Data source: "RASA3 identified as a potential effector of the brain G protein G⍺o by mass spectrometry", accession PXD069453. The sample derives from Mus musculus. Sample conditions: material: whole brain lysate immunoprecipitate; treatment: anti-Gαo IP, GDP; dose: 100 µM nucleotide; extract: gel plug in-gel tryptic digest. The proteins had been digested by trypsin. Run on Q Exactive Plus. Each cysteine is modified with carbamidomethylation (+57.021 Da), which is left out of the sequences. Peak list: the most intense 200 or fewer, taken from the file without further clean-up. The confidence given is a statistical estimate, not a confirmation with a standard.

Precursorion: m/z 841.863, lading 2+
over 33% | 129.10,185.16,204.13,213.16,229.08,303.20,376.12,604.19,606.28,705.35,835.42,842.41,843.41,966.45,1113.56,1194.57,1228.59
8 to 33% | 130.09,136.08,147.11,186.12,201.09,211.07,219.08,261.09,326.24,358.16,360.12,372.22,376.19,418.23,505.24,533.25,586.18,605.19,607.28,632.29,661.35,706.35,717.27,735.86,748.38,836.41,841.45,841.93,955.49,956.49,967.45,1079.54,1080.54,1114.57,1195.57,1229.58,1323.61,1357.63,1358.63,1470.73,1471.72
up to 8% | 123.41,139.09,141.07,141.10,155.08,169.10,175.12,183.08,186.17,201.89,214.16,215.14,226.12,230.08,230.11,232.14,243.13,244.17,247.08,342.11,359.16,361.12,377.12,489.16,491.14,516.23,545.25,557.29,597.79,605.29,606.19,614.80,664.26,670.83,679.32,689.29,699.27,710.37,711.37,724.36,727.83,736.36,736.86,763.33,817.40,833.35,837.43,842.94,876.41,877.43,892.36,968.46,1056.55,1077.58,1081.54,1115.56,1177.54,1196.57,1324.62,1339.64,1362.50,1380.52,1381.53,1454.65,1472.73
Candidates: {"[+42.0106]-ADMEDLMSSKDDVGK": "85%"}
PTMs: acetylation on the N-terminus | Molecular formula: C67H111N17O29S2 | Calculated monoisotopic mass: 1681.7175 Da | Matched intensity: 51% | Cleavages seen: 13 of 14 | From protein: Myosin-10 (Myh10, Q61879) | Taxon: Mus musculus | Neutral mass: 1681.711 Da
Annotated peaks: 147.11 is y1, 204.13 is y2, 303.20 is y3, 418.23 is y4, 533.25 is y5, 661.35 is y6, 748.38 is y7, 835.42 is y8, 966.45 is y9, 1079.54 is y10, 1194.57 is y11, 597.79 is y11++, 1323.61 is y12, 1454.65 is y13, 727.83 is y13++, 229.08 is b2, 360.12 is b3, 489.16 is b4, 604.19 is b5, 717.27 is b6, 1380.52 is b12, 129.10 is y1-H2O, 130.09 is y1-NH3, 186.12 is y2-H2O, 516.23 is y5-NH3, 817.40 is y8-H2O, 1177.54 is y11-NH3, 211.07 is b2-H2O, 342.11 is b3-H2O, 586.18 is b5-H2O, 699.27 is b6-H2O, 201.09 is a2, 833.35 is parent-NH3++, 219.08 is internal MS, 247.08 is internal DM, 261.09 is internal ME, 358.16 is internal EDL, 376.12 is internal DME, 491.14 is internal DMED, 230.08 is b2 iso1, 359.16 is internal EDL iso1, 377.12 is internal DME iso1, 605.19 is b5 iso1, 606.19 is b5 iso2, 836.41 is y8 iso1, 967.45 is y9 iso1, 968.46 is y9 iso2, 1080.54 is y10 iso1, 1081.54 is y10 iso2, 1195.57 is y11 iso1, 1196.57 is y11 iso2, 1324.62 is y12 iso1, 1381.53 is b12 iso1